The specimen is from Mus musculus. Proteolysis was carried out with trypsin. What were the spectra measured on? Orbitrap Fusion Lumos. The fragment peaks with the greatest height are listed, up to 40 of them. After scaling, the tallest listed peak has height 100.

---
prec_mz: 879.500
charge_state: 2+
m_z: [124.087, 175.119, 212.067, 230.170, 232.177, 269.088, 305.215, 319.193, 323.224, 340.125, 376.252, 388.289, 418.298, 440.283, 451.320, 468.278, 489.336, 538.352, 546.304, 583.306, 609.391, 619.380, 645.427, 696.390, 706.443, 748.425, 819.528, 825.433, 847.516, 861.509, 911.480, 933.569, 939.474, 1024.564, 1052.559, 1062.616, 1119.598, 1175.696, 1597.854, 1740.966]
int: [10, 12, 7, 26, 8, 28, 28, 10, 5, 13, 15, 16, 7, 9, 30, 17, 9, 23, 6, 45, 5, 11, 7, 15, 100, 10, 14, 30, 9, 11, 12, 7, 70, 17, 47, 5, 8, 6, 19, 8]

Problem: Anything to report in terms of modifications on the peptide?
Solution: Yes, the peptide is modified: a TMTpro tag on the N-terminus and a TMTpro tag on K10.

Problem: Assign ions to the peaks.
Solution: y(1) +K[TMTpro] (451.320), y(2) +S (538.352), y(3) +A (609.391), y(4) +P (706.443), y(5) +L (819.528), y(6) +N (933.569), y(7) +E (1062.616), y(8) +L (1175.696), b(1) +[TMTpro]-Y (468.278), b(2) +D (583.306), b(3) +L (696.390), b(4) +E (825.433), b(5) +N (939.474), b(6) +L (1052.559), a(1) (440.283), a(5) (911.480), a(6) (1024.564), cleaved tag (305.215)

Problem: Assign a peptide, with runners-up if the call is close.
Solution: [TMTpro]-YDLENLPASK[TMTpro]
Certainty: near certain

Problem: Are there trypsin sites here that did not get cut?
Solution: The peptide contains none.